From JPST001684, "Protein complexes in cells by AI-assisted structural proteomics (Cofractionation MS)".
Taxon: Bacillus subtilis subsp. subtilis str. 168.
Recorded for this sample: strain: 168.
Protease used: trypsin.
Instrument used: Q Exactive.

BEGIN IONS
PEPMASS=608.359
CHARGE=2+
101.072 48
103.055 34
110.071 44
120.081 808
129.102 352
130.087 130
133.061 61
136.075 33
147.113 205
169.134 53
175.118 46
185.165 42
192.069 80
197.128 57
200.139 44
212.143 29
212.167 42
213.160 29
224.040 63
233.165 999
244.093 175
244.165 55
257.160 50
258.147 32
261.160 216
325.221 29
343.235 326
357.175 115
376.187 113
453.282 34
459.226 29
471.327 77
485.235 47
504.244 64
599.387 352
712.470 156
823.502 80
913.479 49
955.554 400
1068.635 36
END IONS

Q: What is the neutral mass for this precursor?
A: By the relation M = (m/z − 1.00728) × 2, M is 1214.703 Da.

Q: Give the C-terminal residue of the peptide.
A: Lysine, written K.

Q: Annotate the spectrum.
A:
a2	233.165
imm(F)	120.081
y9	955.554
y1-H2O	129.102
y6	599.387
y3	343.235
b2	261.160
y1	147.113
internal-DQ	244.093
y7	712.470
y1-NH3	130.087
internal-IDQ	357.175
b3	376.187
y8-NH3	823.502
y4	471.327
b4	504.244
internal-PV	197.128
internal-PV-CO	169.134
internal-GAK	257.160
imm(Q)	101.072
internal-AK	200.139
y10	1068.635
y3-H2O	325.221

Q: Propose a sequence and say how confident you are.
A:
- FIDQLGAKPVK [0.99]

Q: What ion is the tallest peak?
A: The identity of the m/z 233.165 peak is a2: the first 2 residues (FI), charge 1+, minus CO.

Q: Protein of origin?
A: Galactose-1-phosphate uridylyltransferase (galT, P39575), residues 499 to 509.

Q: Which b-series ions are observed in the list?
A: b2, b3 and b4.

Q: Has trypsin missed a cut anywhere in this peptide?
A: There are none.